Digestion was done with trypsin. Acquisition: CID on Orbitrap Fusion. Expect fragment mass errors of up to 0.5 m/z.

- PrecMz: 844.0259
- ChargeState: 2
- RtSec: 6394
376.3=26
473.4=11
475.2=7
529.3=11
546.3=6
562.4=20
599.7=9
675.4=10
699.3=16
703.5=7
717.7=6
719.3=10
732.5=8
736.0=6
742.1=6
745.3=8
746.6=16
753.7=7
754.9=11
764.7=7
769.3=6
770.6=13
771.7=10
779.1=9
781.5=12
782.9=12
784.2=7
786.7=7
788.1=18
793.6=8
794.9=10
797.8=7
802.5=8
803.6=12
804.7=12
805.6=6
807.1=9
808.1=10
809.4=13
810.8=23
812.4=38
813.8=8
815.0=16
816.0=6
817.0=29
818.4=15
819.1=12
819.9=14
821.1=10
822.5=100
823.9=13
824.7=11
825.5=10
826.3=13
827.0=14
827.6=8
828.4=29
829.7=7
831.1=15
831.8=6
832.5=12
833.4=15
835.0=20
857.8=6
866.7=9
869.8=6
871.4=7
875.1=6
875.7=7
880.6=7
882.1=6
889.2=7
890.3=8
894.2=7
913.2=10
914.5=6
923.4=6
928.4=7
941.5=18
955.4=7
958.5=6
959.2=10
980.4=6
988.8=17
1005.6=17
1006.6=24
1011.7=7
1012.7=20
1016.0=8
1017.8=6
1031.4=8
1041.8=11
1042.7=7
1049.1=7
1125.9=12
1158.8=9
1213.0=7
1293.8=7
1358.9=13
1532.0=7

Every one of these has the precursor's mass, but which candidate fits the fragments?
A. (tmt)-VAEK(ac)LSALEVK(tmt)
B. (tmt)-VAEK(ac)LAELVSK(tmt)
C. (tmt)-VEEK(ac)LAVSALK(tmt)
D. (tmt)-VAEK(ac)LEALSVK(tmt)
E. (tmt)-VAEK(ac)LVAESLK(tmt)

D
Matched b and y ion counts: 12 for A, 13 for B, 5 for C, 16 for D and 9 for E.

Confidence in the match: 99%
Explained peaks:
376.3	y1+ +K(tmt)
475.2	y2+ +V
562.4	y3+ +S
675.4	y4+ +L
746.6	y5+ +A
988.8	y7+ +LE
1158.8	y8+ +K(ac)
1358.9	y10+ +AE
529.3	b3+ +(tmt)-VAE
699.3	b4+ +K(ac)
812.4	b5+ +L
941.5	b6+ +E
1012.7	b7+ +A
1125.9	b8+ +L
923.4	b6-H2O+
1293.8	b10-H2O+
835.0	p-H2O++